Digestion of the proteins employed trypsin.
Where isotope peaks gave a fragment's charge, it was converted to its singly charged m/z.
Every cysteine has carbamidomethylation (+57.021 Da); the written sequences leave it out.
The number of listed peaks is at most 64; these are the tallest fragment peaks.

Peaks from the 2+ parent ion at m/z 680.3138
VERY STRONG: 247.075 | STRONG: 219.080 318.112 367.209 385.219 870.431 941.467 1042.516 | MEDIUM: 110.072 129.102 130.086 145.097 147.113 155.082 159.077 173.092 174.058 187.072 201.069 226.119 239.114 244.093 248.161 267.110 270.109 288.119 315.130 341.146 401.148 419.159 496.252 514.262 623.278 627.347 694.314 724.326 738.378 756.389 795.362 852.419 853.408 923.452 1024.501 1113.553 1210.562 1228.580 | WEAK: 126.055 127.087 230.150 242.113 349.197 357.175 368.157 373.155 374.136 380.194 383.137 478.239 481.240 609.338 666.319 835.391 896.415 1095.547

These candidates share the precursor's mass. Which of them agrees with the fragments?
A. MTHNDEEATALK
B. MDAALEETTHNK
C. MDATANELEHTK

Best fit: C
For the b and y ions, the match counts are 2 for A, 6 for B and 14 for C.

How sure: almost certain, 99%
Matched peaks:
110.072	H immonium
129.102	y1-H2O
130.086	y1-NH3
145.097	internal AT-CO
147.113	y1
155.082	internal AT-H2O
159.077	internal DA-CO
173.092	internal AT
187.072	internal DA
219.080	a2
230.150	y2-H2O
239.114	internal HT
244.093	internal NE
247.075	b2
248.161	y2
267.110	internal EH
270.109	internal DAT-H2O
288.119	internal DAT
315.130	internal ANE
318.112	b3
357.175	internal NEL
367.209	y3-H2O
368.157	internal EHT
380.194	internal LEH
385.219	y3
401.148	b4-H2O
419.159	b4
481.240	internal LEHT
496.252	y4-H2O
514.262	y4
609.338	y5-H2O
627.347	y5
738.378	y6-H2O
756.389	y6
852.419	y7-H2O
853.408	y7-NH3
870.431	y7
923.452	y8-H2O
941.467	y8
1024.501	y9-H2O
1042.516	y9
1095.547	y10-H2O
1113.553	y10
1210.562	y11-H2O
1228.580	y11